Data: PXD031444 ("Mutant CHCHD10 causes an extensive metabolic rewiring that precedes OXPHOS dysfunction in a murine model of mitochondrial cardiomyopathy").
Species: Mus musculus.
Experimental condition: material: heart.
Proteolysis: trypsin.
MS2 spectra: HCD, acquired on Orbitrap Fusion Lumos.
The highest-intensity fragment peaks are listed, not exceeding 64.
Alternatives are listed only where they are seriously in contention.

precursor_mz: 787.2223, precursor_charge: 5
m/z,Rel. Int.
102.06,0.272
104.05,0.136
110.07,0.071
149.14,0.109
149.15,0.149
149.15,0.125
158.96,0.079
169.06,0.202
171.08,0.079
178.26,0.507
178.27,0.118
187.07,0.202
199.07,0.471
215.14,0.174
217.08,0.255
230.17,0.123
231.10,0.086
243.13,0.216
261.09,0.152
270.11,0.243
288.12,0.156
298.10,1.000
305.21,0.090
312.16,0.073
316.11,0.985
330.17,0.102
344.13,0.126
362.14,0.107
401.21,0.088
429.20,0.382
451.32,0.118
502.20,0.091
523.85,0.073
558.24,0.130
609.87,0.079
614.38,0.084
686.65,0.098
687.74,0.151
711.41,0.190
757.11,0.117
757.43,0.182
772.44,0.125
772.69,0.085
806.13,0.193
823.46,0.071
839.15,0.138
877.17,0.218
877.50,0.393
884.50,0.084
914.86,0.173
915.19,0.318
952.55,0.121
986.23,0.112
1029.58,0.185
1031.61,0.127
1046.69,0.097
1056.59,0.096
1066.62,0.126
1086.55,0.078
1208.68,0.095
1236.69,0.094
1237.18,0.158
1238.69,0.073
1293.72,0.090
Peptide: (ac)-GSELESAMETLINVFHAHSGK(tmtpro)EGDK(tmtpro)YK(tmtpro)
Chance of being right: 0.99
Mods: acetylation on the N-terminus, a TMTpro tag on K21, a TMTpro tag on K25 and a TMTpro tag on K27
Formula: C155[13C]21H278N38[15N]6O54S
Bond coverage: 17 of 26
Protein: Protein S100 (S100a1, Q91V77)
Location: 2-28
Protein's organism: Mus musculus
Residues whose order the peaks leave open: G1-S2, S6-E9, H18-E22, G23-D24
Peak identities:
451.32  y1
614.38  y2
1046.69  y3
523.85  y3 2+
609.87  y5 2+
687.74  y10 3+
1066.62  y11 2+
711.41  y11 3+
757.11  y12 3+
1208.68  y13 2+
806.13  y13 3+
839.15  y14 3+
877.17  y15 3+
914.86  y16 3+
952.55  y17 3+
986.23  y18 3+
187.07  b2
316.11  b3
429.20  b4
558.24  b5
169.06  b2-H2O
298.10  b3-H2O
288.12  a3
401.21  a4
199.07  SE-H2O internal
215.14  TL internal
217.08  SE internal
231.10  ET internal
243.13  EL internal
261.09  ME internal
312.16  SEL-H2O internal
330.17  SEL internal
344.13  MET-H2O internal
362.14  MET internal
102.06  immonium E
104.05  immonium M
110.07  immonium H
305.21  tag ion
757.43  y12 3+ isotope
877.50  y15 3+ isotope
915.19  y16 3+ isotope